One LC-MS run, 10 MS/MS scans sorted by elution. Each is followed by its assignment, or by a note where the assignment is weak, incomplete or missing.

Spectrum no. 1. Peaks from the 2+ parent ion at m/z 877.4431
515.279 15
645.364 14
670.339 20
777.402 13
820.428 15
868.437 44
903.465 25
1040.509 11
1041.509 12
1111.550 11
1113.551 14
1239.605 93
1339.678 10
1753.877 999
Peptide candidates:
#1 NSTLVGAAHEELQQTR | strong, 90%
Calculated monoisotopic mass: 1752.8755 Da | Error: -2.2 ppm | Measured neutral mass: 1752.872 Da
Ions assigned: 645.364 = y5, 903.465 = y7, 1040.509 = y8, 1111.550 = y9, 1239.605 = y11, 820.428 = y15++, 515.279 = b5, 868.437 = p-H2O++, 1753.877 = p, 1041.509 = y8 iso1

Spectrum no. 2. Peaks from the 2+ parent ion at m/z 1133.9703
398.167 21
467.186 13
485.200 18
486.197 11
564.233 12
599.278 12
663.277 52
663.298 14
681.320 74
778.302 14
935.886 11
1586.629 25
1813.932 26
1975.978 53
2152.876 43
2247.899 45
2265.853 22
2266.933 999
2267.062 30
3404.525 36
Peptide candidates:
#1 NPDASPVPWC[Carbamidomethyl]YTTDPDM[Oxidation]ER | strong, 90%
Calculated monoisotopic mass: 2265.9307 Da | Error: -2.0 ppm | Measured neutral mass: 2265.926 Da
Ions assigned: 663.277 = y5, 778.302 = y6, 1586.629 = y12, 2152.876 = y18, 398.167 = b4, 485.200 = b5, 681.320 = b7, 599.278 = y5-CH4SO, 467.186 = b5-H2O, 2266.933 = p

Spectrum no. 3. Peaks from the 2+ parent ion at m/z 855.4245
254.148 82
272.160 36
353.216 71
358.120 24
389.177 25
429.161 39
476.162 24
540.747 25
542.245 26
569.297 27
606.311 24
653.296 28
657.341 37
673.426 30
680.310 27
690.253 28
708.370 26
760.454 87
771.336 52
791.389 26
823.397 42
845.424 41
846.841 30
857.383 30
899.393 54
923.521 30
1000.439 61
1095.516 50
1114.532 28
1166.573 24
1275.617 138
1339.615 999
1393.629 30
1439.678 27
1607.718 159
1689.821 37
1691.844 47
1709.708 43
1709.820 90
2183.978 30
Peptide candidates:
#1 ALSVPELTQQM[Oxidation]FDSK | strong, 90%
Calculated monoisotopic mass: 1708.8342 Da | Error: +0.2 ppm | Measured neutral mass: 1708.834 Da
Ions assigned: 771.336 = y6, 899.393 = y7, 1000.439 = y8, 1339.615 = y11, 272.160 = b3, 1095.516 = y9-H2O, 1275.617 = y11-CH4SO, 254.148 = b3-H2O, 353.216 = b4-H2O

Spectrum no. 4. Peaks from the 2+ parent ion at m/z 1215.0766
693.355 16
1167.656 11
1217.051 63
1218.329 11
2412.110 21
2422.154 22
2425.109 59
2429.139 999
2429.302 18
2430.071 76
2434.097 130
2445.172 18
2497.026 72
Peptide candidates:
#1 GVDDLDFFIGDEGIDKPNYATK | weak, 60%
#2 something else | weak, 40%
Measured neutral mass: 2428.139 Da
Ions assigned: 693.355 = y6, 2429.139 = p

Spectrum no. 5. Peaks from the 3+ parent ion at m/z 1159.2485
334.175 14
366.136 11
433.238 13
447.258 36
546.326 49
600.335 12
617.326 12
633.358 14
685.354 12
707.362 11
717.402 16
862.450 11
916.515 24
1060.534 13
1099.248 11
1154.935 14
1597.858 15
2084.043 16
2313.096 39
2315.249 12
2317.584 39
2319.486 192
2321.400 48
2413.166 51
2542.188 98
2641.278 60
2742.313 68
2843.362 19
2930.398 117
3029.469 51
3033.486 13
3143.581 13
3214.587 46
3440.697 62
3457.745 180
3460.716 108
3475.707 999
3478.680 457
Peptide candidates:
#1 YVAIVSTTVETDNPEMEVKPAMDLLEPVEQK | strong, 90%
Calculated monoisotopic mass: 3474.7150 Da | Error: +2.5 ppm | Measured neutral mass: 3474.724 Da
Ions assigned: 600.335 = y5, 685.354 = y12++, 2413.166 = y21, 2542.188 = y22, 2641.278 = y23, 2742.313 = y24, 2843.362 = y25, 2930.398 = y26, 3029.469 = y27, 334.175 = b3, 447.258 = b4, 546.326 = b5, 633.358 = b6, 916.515 = b9-H2O, 3475.707 = p

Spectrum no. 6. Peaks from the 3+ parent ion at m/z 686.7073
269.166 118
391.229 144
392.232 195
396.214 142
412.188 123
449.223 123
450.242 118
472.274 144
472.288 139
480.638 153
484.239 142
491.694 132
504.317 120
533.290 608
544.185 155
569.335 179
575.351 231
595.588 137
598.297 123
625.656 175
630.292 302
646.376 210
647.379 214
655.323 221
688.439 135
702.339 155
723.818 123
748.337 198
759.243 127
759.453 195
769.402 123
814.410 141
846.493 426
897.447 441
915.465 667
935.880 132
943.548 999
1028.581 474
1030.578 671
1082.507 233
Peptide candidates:
#1 ALAGC[Carbamidomethyl]DLLTISPSLLGELSK | strong, 90%
Calculated monoisotopic mass: 2057.1078 Da | Error: -3.8 ppm | Measured neutral mass: 2057.100 Da
Ions assigned: 533.290 = y5, 646.376 = y6, 759.453 = y7, 846.493 = y8, 943.548 = y9, 472.274 = y9++, 1030.578 = y10, 814.410 = b8, 915.465 = b9, 897.447 = b9-H2O

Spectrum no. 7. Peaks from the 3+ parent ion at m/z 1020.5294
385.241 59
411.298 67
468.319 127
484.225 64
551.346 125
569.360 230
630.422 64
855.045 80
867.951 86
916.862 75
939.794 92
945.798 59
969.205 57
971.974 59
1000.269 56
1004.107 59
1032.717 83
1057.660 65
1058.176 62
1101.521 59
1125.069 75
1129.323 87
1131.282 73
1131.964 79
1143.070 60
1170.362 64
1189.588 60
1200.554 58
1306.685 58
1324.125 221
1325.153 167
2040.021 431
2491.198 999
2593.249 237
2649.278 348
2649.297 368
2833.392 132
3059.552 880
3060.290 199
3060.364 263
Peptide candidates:
#1 LIALGTPGTWDHITQQIGM[Oxidation]FSFTGLNPK | weak, 60%
#2 something else | weak, 40%
Measured neutral mass: 3058.566 Da
Ions assigned: 2491.198 = y22, 2649.278 = y24, 1325.153 = y24++, 2833.392 = y26, 411.298 = b4, 468.319 = b5, 569.360 = b6, 551.346 = b6-H2O, 3059.552 = p

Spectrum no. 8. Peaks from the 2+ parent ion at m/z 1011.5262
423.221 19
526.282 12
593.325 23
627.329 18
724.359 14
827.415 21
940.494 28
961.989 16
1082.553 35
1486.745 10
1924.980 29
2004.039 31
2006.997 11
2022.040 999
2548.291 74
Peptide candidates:
#1 VPVTETEALASSLMGIFEK | strong, 90%
Calculated monoisotopic mass: 2021.0391 Da | Error: -0.6 ppm | Measured neutral mass: 2021.038 Da
Ions assigned: 423.221 = y3, 593.325 = y5, 724.359 = y6, 1082.553 = y10, 961.989 = y18++, 526.282 = b5, 627.329 = b6, 827.415 = b8, 940.494 = b9, 1486.745 = b15, 2022.040 = p

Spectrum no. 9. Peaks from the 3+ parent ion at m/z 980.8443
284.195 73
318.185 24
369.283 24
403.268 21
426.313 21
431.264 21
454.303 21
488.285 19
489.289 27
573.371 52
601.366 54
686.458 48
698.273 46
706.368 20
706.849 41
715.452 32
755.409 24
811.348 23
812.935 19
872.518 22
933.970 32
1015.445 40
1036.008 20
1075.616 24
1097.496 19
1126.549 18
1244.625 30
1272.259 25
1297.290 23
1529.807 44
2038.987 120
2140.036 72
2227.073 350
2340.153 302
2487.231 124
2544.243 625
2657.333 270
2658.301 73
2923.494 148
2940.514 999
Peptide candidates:
#1 LGILGFLSTGDEHAPGNWGFLDQIAALK | strong, 90%
Calculated monoisotopic mass: 2939.5181 Da | Error: -2.4 ppm | Measured neutral mass: 2939.511 Da
Ions assigned: 1075.616 = y10, 1529.807 = y14, 933.970 = y17++, 2038.987 = y19, 2140.036 = y20, 2227.073 = y21, 2340.153 = y22, 2487.231 = y23, 2544.243 = y24, 2657.333 = y25, 284.195 = b3, 454.303 = b5, 601.366 = b6, 706.368 = b14++, 573.371 = a6, 2940.514 = p, 431.264 = int. ILGF

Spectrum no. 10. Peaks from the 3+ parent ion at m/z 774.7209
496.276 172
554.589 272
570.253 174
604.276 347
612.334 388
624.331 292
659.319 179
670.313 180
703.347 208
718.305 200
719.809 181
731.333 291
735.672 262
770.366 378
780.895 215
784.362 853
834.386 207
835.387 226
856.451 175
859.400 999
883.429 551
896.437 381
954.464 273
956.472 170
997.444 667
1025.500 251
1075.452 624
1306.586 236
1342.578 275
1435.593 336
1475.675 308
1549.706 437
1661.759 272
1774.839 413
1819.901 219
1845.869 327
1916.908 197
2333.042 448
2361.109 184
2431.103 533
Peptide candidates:
#1 VVAINDPFIDLQYMVYM[Oxidation]FK | strong, 90%
Calculated monoisotopic mass: 2321.1476 Da | Error: -2.9 ppm | Measured neutral mass: 2321.141 Da
Ions assigned: 604.276 = y4, 703.347 = y5, 834.386 = y6, 997.444 = y7, 612.334 = b6, 856.451 = b8

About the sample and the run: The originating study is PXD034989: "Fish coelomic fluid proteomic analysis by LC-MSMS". Protease: trypsin. Instrument used: timsTOF Pro.